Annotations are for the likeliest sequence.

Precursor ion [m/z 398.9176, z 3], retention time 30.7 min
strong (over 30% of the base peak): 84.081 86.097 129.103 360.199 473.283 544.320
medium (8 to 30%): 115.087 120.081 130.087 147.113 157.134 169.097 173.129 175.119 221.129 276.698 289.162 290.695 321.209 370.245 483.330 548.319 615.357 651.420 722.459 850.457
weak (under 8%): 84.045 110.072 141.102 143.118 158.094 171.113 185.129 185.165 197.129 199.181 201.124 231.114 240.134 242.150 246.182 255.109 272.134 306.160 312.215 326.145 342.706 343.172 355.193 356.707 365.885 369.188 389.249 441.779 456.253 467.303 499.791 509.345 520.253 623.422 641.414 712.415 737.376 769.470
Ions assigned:
y1: 175.119
y2: 289.162
y3: 360.199
y4: 473.283
y5: 544.320
y6: 615.357
y7: 712.415
y7++: 356.707
b4: 370.245
b5: 483.330
b6++: 290.695
b7: 651.420
b8: 722.459
y1-NH3: 158.094
y2-NH3: 272.134
y3-NH3: 343.172
y4-NH3: 456.253
a7: 623.422
internal-PA-CO: 141.102
internal-GL-CO: 143.118
internal-AL-CO: 157.134
internal-PA: 169.097
internal-GL: 171.113
internal-AL: 185.129
internal-PAA: 240.134
internal-AGL: 242.150
immonium K-NH3: 84.081
immonium L/I: 86.097
What it could be:
1) LKAGLPAALANR (prob. 98%)
Mods: none | Explained intensity: 64% | Cleavages seen: 8 of 11 | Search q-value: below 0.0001 | Residues whose order the peaks leave open: L1-G4

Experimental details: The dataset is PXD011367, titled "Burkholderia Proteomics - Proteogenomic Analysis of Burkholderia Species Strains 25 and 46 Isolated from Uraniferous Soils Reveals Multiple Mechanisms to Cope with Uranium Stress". Sample species: Burkholderia sp. H5.7(2011). Recorded for this sample: strain: SRS-46; genome: SAMN08567954; material: cells; treatment: untreated (no uranium); dose: 0 µM uranium; time: 1 day; medium: 4 M medium with 0.04% yeast extract. The protein sample was treated with trypsin for digestion. Instrument of acquisition: Q Exactive.